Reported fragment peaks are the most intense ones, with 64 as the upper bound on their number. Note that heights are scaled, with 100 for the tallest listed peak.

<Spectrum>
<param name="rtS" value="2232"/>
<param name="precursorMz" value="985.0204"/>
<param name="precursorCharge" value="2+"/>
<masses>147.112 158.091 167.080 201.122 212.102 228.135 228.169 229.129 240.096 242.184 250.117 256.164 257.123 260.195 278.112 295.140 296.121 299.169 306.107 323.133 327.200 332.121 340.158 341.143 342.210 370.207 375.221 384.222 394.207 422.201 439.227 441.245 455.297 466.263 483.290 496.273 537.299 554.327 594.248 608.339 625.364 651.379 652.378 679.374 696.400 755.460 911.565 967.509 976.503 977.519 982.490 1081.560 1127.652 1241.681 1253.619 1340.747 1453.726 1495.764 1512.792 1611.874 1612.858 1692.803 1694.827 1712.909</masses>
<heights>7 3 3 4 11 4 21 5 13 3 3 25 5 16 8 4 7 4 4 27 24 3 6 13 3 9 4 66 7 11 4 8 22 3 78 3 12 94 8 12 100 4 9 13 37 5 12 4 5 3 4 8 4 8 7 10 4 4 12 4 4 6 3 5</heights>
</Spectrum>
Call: (+57.02)-QATVGDVNTDRPGLLDLK (prob. 70%); another sequence or form (prob. 30%)
Neutral mass: 1968.026 Da
Fragment assignments:
147.112 → y(1)
158.091 → a(1)
229.129 → a(2)
240.096 → b(2)-NH3
242.184 → y(2)-H2O
257.123 → b(2)
260.195 → y(2)
340.158 → b(3)-H2O
341.143 → b(3)-NH3
375.221 → y(3)
439.227 → b(4)-H2O
755.460 → y(7)
911.565 → y(8)
976.503 → parent-NH3++
1241.681 → y(11)
1340.747 → y(12)
1495.764 → y(14)-NH3
1512.792 → y(14)
1611.874 → y(15)
1692.803 → b(16)-NH3
1712.909 → y(16)

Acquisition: Digest: trypsin. Which fragmentation method? HCD.